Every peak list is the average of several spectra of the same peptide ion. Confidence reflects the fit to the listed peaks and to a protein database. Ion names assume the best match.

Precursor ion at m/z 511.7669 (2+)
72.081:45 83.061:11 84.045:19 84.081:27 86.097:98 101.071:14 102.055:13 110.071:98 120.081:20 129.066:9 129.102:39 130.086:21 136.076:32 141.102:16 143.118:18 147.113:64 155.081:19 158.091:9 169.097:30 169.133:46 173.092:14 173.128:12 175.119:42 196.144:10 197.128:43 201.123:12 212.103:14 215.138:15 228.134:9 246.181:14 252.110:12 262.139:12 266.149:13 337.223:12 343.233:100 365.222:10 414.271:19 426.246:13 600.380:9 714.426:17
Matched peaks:
m/z 175.12: y1+ +R
m/z 158.09: y1-NH3+
m/z 101.07: a1+
m/z 72.08: Imm-V
m/z 84.05: Imm-Q-NH3
m/z 86.10: Imm-L/I
m/z 136.08: Imm-Y
Assignment: QLN[+0.9840]SAAVYR
Conf.: 60%
Competing matches: another sequence or form, probability 40%

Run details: Origin (species): Escherichia coli. Fragmentation mode: HCD.